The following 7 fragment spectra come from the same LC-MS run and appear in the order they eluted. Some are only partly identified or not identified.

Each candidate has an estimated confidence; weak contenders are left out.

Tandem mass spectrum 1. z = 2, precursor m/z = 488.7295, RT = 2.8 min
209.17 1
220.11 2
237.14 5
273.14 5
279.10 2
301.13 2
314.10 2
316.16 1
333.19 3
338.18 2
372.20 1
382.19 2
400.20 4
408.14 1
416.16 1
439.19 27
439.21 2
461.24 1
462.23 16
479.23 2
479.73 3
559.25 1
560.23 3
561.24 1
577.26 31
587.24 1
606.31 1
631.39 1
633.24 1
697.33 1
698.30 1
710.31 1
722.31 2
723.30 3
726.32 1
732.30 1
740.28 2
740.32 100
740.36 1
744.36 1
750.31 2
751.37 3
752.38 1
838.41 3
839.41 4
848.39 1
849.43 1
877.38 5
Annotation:
| m/z | ion |
|---|---|
| 333.19 | y3 +SGR(+14.02) |
| 462.23 | y4 +E |
| 577.26 | y5 +D |
| 740.32 | y6 +Y |
| 877.38 | y7 +H |
| 439.19 | y7++ |
| 237.14 | b2 +VH |
| 400.20 | b3 +Y |
| 316.16 | y3-NH3 |
| 559.25 | y5-H2O |
| 560.23 | y5-NH3 |
| 722.31 | y6-H2O |
| 723.30 | y6-NH3 |
| 382.19 | b3-H2O |
| 479.73 | parent-H2O++ |
| 273.14 | int. HY-CO |
| 279.10 | int. YD |
| 301.13 | int. HY |
| 408.14 | int. YDE |
Proposed sequence: VHYDESGR(+14.02)
Chance of being right: 0.65
Also possible: VHYDE(+14.02)SGR 0.20
The site of the modification is ambiguous.

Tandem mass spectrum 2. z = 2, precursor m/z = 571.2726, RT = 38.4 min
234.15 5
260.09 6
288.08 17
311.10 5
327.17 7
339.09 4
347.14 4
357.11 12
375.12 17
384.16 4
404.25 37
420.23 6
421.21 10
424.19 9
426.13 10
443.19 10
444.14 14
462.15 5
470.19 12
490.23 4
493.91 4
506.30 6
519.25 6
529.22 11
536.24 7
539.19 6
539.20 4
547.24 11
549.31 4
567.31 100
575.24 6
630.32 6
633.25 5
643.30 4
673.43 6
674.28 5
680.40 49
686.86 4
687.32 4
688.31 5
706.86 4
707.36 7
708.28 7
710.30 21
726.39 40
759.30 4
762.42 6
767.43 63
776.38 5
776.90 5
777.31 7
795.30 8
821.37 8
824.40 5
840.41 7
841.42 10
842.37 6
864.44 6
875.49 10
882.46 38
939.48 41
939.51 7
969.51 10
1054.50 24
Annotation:
| m/z | ion |
|---|---|
| 234.15 | y2 +SK |
| 404.25 | y4 +GL |
| 567.31 | y5 +Y |
| 680.40 | y6 +L |
| 767.43 | y7 +S |
| 882.46 | y8 +D |
| 939.48 | y9 +G |
| 1054.50 | y10 +N(+0.98) |
| 260.09 | b3 +SN(+0.98)G |
| 375.12 | b4 +D |
| 462.15 | b5 +S |
| 575.24 | b6 +L |
| 795.30 | b8 +YG |
| 549.31 | y5-H2O |
| 864.44 | y8-H2O |
| 519.25 | y10-NH3++ |
| 357.11 | b4-H2O |
| 444.14 | b5-H2O |
| 777.31 | b8-H2O |
| 547.24 | a6 |
| 288.08 | int. N(+0.98)GD |
| 421.21 | int. SLYG |
Proposed sequence: SN(+0.98)GDSLYGLSK
Chance of being right: 0.99
Modified residues: deamidation on N2
Formula: C48H76N12O20
Backbone bonds with an ion: 9 of 10

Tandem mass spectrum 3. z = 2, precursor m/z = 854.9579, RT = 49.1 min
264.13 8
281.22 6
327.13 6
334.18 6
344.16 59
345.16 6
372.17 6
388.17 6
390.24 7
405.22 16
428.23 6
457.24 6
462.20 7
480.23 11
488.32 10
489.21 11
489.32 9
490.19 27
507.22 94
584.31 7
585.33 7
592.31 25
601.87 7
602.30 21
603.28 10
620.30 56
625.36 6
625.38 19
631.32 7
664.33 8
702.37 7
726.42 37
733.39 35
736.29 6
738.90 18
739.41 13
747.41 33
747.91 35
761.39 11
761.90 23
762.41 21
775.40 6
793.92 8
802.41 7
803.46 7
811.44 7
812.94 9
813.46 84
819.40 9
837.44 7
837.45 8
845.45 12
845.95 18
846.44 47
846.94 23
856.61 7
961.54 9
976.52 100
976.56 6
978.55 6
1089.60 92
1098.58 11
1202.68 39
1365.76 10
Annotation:
| m/z | ion |
|---|---|
| 625.38 | y5 |
| 726.42 | y6 +T |
| 813.46 | y7 +S |
| 976.52 | y8 +Y |
| 1089.60 | y9 +I |
| 1202.68 | y10 +I |
| 1365.76 | y11 +Y |
| 747.41 | y12++ +Q |
| 811.44 | y13++ +Q |
| 344.16 | b3 +SQQ |
| 507.22 | b4 +Y |
| 620.30 | b5 +I |
| 733.39 | b6 +I |
| 738.90 | y12-NH3++ |
| 327.13 | b3-NH3 |
| 489.21 | b4-H2O |
| 490.19 | b4-NH3 |
| 602.30 | b5-H2O |
| 603.28 | b5-NH3 |
| 592.31 | a5 |
| 845.95 | parent-H2O++ |
| 846.44 | parent-NH3++ |
| 390.24 | int. YII |
| 405.22 | int. QYI |
| 747.91 | y12++ iso1 |
Proposed sequence: SQQYIIYSTH(+15.99)ALLR
Chance of being right: 0.50

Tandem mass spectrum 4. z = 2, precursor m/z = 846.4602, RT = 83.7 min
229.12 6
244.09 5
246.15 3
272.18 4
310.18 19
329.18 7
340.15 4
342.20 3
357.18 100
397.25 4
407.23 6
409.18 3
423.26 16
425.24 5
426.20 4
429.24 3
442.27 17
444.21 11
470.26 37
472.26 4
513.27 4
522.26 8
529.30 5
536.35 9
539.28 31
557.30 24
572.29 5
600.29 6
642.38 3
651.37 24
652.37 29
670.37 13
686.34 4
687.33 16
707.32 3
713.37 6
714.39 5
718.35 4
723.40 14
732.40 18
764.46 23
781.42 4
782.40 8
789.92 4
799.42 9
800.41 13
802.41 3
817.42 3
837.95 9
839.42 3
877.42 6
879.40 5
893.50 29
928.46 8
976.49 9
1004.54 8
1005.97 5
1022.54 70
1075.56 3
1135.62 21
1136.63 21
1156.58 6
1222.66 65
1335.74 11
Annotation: nothing assigned
Proposed sequence: unidentified

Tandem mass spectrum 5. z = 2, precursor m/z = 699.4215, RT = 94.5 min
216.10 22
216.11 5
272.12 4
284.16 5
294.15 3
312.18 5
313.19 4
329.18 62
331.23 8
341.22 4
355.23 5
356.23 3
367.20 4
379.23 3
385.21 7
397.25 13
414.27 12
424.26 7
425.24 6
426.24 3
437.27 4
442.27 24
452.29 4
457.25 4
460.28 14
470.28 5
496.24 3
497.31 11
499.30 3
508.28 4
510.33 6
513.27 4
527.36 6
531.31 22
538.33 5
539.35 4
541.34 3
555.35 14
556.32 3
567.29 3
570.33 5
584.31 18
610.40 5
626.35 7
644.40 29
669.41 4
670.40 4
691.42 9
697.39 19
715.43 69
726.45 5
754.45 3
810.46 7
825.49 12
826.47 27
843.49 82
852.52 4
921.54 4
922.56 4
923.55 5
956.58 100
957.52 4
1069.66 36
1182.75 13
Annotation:
| m/z | ion |
|---|---|
| 331.23 | y3 +IAK |
| 715.43 | y7 |
| 843.49 | y8 +Q |
| 956.58 | y9 +L |
| 1069.66 | y10 +L |
| 1182.75 | y11 +L |
| 216.10 | b2 +SQ |
| 329.18 | b3 +L |
| 442.27 | b4 +L |
| 555.35 | b5 +L |
| 825.49 | y8-H2O |
| 826.47 | y8-NH3 |
| 470.28 | y9-NH3++ |
| 424.26 | b4-H2O |
| 425.24 | b4-NH3 |
| 538.33 | b5-NH3 |
| 414.27 | a4 |
| 527.36 | a5 |
| 355.23 | int. QLL |
| 385.21 | int. P(+15.99)ATV |
Proposed sequence: SQLLLQP(+15.99)ATVIAK
Chance of being right: 0.70

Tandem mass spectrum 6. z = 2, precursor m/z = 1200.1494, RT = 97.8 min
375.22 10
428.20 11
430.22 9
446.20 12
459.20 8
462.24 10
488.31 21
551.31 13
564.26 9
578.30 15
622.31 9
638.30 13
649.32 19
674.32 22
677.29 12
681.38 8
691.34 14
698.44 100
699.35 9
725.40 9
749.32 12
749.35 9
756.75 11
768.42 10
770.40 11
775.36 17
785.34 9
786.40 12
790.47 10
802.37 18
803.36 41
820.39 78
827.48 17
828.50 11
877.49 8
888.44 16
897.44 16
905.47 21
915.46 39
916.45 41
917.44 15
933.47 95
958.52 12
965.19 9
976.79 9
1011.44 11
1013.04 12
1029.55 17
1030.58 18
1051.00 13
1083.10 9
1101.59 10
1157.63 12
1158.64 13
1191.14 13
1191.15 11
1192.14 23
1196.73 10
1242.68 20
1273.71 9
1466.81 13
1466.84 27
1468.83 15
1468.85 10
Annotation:
| m/z | ion |
|---|---|
| 375.22 | y3 +LDK |
| 488.31 | y4 +L |
| 698.44 | y6 +PI |
| 827.48 | y7 +E |
| 958.52 | y8 +M |
| 1029.55 | y9 +A |
| 1157.63 | y10 +Q |
| 1466.84 | y13 +PVI |
| 790.47 | y14++ +L |
| 691.34 | b7 |
| 820.39 | b8 +E |
| 933.47 | b9 +L |
| 1242.68 | b12 +PVI |
| 725.40 | y13-NH3++ |
| 446.20 | b5-H2O |
| 674.32 | b7-NH3 |
| 802.37 | b8-H2O |
| 803.36 | b8-NH3 |
| 915.46 | b9-H2O |
| 916.45 | b9-NH3 |
| 905.47 | a9 |
| 1191.14 | parent-H2O++ |
| 1158.64 | y10 iso1 |
Proposed sequence: AFGSTLNELPVIQAMEPILLDK
Chance of being right: 0.90
Modified residues: none
Formula: C109H179N25O33S
Backbone bonds with an ion: 10 of 21

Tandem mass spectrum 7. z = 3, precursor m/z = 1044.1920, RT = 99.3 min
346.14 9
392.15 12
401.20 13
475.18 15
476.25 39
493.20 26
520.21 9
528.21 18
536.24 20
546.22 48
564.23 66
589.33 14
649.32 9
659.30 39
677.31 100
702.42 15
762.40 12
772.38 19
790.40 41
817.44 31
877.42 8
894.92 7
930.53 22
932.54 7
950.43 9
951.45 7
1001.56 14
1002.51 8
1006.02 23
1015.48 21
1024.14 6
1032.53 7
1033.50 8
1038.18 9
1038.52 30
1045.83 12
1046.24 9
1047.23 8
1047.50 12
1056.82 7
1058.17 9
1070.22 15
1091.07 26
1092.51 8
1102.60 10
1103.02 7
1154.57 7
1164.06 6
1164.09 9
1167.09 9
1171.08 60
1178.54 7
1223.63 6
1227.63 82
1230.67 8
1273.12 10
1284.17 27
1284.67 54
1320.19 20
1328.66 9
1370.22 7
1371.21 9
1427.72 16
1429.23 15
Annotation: nothing assigned
Proposed sequence: no peptide assigned

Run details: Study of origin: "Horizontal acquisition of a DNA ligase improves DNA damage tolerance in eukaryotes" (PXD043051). The sample material stems from Adineta vaga. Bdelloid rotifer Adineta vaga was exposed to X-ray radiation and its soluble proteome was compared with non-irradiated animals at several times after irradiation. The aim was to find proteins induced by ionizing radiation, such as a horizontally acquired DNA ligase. The sample: material: whole animal soluble protein extract. The protease here was trypsin. The instrument used was timsTOF Pro.